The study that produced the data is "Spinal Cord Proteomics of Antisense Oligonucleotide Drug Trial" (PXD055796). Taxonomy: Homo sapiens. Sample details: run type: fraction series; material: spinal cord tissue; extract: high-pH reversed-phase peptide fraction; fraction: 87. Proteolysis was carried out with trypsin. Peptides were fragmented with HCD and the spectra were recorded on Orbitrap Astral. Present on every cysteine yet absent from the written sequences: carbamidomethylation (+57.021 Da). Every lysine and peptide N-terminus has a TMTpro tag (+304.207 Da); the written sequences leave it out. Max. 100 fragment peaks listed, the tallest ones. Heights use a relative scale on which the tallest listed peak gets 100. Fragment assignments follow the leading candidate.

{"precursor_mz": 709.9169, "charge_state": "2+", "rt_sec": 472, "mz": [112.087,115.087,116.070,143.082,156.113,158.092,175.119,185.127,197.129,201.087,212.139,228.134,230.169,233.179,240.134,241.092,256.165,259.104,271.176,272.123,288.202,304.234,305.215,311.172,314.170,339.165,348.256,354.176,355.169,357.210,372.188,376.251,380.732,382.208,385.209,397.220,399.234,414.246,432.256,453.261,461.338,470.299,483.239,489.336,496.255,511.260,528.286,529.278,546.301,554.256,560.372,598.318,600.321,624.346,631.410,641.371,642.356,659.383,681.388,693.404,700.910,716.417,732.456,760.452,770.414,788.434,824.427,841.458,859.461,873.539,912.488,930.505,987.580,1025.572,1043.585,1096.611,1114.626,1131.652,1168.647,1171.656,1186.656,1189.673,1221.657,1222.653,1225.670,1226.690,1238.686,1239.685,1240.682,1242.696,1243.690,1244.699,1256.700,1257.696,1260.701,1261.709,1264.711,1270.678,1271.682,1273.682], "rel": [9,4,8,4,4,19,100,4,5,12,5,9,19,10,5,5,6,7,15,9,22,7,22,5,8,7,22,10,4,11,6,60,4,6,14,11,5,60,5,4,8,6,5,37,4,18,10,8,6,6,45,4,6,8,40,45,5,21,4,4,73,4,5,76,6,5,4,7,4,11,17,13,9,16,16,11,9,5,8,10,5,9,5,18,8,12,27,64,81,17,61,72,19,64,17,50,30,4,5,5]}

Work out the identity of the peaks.
y1 +R (175.119) | y2 +L (288.202) | y5 +LEE (659.383) | y7 +DR (930.505) | y8 +L (1043.585) | b1 +A (376.251) | b2 +L (489.336) | b4 +DR (760.452) | b4²⁺ (380.732) | b5 +L (873.539) | b7 +EE (1131.652) | b8 +L (1244.699) | y1-NH3 (158.092) | y2-NH3 (271.176) | y3-H2O (399.234) | y4-H2O (528.286) | y5-H2O (641.371) | y5-NH3 (642.356) | y7-H2O (912.488) | y8-H2O (1025.572) | b7-NH3 (1114.626) | b8-H2O (1226.690) | a1 (348.256) | a2 (461.338) | precursor-H2O²⁺ (700.910) | imm R-NH3 (112.087) | whole tag (305.215)

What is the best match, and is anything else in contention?
1) ALDRLEELR (0.90)